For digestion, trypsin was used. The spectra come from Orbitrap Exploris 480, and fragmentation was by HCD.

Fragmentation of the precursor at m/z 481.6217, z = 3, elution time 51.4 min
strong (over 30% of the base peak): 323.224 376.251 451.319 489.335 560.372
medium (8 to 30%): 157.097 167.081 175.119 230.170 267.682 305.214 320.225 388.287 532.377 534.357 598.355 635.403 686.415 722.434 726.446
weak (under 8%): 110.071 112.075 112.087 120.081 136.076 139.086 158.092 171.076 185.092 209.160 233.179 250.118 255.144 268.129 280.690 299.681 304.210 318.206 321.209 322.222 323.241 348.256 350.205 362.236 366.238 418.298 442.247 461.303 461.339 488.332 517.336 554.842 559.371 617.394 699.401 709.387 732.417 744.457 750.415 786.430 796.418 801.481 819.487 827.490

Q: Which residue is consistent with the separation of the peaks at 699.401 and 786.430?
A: The residue matching the gap of 87.029 is serine (S), residue mass 87.032.

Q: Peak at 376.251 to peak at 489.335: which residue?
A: Between the peaks lies a gap of 113.084, matching leucine or isoleucine (L/I), for which the residue mass is 113.084.

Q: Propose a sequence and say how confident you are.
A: (+304.21)-ALAPSTM(+15.99)K(+304.21) [secure, 99%]

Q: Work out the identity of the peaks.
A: 157.10 [int PS-28] | 167.08 [int PS-18] | 185.09 [int PS] | 267.68 [y2-64^2] | 299.68 [y2^2] | 305.21 [cleaved tag] | 318.21 [y3-64^2] | 348.26 [a1] | 350.21 [y3^2] | 376.25 [b1] | 442.25 [y5^2] | 451.32 [y1] | 461.34 [a2] | 489.34 [b2] | 532.38 [a3] | 534.36 [y2-64] | 560.37 [b3] | 598.36 [y2] | 635.40 [y3-64] | 699.40 [y3] | 722.43 [y4-64] | 726.45 [b5-18] | 744.46 [b5] | 786.43 [y4] | 819.49 [y5-64] | 827.49 [b6-18]

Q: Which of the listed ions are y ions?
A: y1, y2, y3, y4 and y5.

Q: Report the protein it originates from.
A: Actin, cytoplasmic 2 (ACTG1, P63261), residues 319 to 326 (shared; other genes: 5).